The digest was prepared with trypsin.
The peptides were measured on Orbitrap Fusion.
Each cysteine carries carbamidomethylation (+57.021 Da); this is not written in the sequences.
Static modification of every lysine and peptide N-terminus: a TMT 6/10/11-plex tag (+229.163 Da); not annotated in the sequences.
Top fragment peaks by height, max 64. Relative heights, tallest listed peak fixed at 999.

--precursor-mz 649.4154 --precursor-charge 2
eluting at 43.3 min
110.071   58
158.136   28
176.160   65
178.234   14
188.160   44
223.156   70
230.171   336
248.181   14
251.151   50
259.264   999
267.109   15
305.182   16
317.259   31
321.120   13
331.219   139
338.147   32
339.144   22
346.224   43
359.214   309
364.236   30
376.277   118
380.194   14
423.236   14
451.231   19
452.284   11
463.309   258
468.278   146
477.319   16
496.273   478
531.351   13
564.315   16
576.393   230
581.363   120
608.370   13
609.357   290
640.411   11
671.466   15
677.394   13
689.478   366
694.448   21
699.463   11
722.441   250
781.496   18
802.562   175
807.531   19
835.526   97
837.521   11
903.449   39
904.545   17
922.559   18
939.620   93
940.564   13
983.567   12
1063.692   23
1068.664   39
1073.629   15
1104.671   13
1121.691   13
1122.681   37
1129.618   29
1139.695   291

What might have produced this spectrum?
EHILLSK 0.99

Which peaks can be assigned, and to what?
110.071: imm H
223.156: int(HI-28)
230.171: cleaved tag
251.151: int(HI)
331.219: a1
359.214: b1
364.236: int(HIL)
376.277: y1
463.309: y2
468.278: a2
477.319: int(HILL)
496.273: b2
576.393: y3
581.363: a3
609.357: b3
640.411: precursor-18(2+)
671.466: y4-18
689.478: y4
694.448: a4
722.441: b4
802.562: y5
807.531: a5
835.526: b5
904.545: b6-18
922.559: b6
939.620: y6

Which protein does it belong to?
Elongation factor Tu (tuf, P33166), residues 119 to 125.

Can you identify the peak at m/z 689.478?
The peak at m/z 689.478 is y4: the last 4 residues (LLSK), charge 1+.

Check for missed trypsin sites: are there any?
The peptide contains none.

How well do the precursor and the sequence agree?
Referenced to the computed m/z of 649.4158, the error is -0.7 ppm.